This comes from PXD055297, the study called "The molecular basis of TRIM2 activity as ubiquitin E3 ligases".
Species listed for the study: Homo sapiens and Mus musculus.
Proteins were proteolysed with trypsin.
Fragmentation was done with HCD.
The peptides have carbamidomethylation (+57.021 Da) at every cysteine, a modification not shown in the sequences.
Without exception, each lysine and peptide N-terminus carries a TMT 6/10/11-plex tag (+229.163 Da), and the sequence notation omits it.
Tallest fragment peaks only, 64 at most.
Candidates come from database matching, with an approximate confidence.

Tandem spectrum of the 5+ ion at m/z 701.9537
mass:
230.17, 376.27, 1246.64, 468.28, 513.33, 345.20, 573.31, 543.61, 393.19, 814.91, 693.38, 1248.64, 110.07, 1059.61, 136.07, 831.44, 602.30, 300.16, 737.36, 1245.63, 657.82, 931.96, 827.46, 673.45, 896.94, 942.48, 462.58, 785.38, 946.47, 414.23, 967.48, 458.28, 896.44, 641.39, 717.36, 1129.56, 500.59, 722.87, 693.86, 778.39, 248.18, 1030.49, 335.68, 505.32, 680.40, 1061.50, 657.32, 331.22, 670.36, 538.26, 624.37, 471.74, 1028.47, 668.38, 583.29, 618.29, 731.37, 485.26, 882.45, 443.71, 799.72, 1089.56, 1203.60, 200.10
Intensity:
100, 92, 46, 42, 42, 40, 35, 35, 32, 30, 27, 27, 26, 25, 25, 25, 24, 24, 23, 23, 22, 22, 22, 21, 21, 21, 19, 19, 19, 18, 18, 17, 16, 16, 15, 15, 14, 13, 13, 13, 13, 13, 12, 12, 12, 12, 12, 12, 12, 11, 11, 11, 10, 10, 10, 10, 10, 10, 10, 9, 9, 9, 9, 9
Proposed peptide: THMADENKNEYAAQLQNFN[+0.9840]GEQHK
Confidence in the match: 99%
PTMs: deamidation on N19
Calculated mass: 3504.7301 Da
Share of listed intensity explained: 61%
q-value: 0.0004
Residues whose order the peaks leave open: E6-N7, L15-Q16, G20-E21
Peak annotations:
  110.07 Imm-H
  136.07 Imm-Y
  200.10 int(AQ)
  230.17 whole tag
  300.16 b3(2+)
  331.22 b1
  335.68 b4(2+)
  376.27 y1
  393.19 b5(2+)
  414.23 y5(2+)
  462.58 b8(3+)
  468.28 b2
  471.74 y6(2+)
  500.59 b9(3+)
  513.33 y2
  543.61 b10(3+)
  602.30 y8(2+)
  624.37 y3-17
  641.39 y3
  657.32 y9-18(2+)
  657.82 y9-17(2+)
  670.36 b4
  722.87 y10(2+)
  778.39 y11-17(2+)
  785.38 b5
  814.91 b10(2+)
  827.46 y5
  896.44 b11(2+)
  896.94 b11(2+) M+1
  931.96 b12(2+)
  942.48 y6
  967.48 b13(2+)
  1028.47 b7
  1089.56 y7
  1203.60 y8